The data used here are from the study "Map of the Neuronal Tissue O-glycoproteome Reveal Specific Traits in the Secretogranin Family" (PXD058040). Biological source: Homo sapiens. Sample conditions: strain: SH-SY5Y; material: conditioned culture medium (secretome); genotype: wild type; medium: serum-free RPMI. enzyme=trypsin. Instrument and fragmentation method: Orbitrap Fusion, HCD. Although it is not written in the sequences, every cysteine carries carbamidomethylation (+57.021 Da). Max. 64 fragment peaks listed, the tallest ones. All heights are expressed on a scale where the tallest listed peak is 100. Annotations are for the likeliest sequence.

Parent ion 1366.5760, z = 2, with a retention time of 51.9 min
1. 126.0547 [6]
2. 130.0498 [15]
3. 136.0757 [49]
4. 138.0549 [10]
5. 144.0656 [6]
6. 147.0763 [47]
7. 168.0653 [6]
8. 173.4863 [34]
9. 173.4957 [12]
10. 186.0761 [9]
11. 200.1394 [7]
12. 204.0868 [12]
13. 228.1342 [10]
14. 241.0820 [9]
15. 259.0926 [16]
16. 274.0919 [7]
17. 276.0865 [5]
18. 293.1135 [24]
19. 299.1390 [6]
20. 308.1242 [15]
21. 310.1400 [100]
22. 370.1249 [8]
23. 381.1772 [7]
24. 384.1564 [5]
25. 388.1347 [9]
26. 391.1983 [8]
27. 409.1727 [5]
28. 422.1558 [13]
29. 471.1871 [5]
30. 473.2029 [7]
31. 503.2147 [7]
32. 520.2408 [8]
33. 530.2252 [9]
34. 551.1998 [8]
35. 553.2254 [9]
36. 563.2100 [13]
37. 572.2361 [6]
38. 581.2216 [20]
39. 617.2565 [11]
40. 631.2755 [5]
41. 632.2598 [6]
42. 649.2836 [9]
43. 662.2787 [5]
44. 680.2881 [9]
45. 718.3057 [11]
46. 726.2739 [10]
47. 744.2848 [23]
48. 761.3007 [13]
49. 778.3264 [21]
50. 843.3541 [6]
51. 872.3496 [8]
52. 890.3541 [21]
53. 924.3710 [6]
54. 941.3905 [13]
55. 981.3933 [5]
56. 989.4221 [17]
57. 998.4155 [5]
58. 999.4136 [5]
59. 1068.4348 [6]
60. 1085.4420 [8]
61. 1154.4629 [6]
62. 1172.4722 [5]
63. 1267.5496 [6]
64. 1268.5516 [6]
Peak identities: 147.08 (y1); 310.14 (y2); 473.20 (y3); 530.23 (y4); 617.26 (y5); 718.31 (y6); 890.35 (y8); 989.42 (y9); 228.13 (b2); 391.20 (b3); 520.24 (b4); 649.28 (b5); 778.33 (b6); 941.39 (b7); 998.42 (b8); 1085.44 (b9); 1172.47 (b10); 130.05 (y1-NH3); 293.11 (y2-NH3); 872.35 (y8-H2O); 503.21 (b4-NH3); 631.28 (b5-H2O); 632.26 (b5-NH3); 761.30 (b6-NH3); 924.37 (b7-NH3); 981.39 (b8-NH3); 1154.46 (b10-H2O); 1267.55 (b11-H2O); 200.14 (a2); 241.08 (internal-EE-H2O); 259.09 (internal-EE); 308.12 (internal-YGS); 370.12 (internal-EEE-H2O); 384.16 (internal-GYY); 388.13 (internal-EEE); 409.17 (internal-TSGY); 422.16 (internal-YEE); 471.19 (internal-SGYY); 551.20 (internal-YEEE); 136.08 (imm(Y)); 999.41 (b8 isotope); 1268.55 (b11-H2O isotope)
Peptide: QVYEEEYGSSLEDDVVGDTSGYYQ (almost certain)
Molecular formula: C118H166N26O49
Theoretical neutral mass: 2731.1297 Da
Bond coverage: 17 of 23
Precursor neutral mass: 2731.137 Da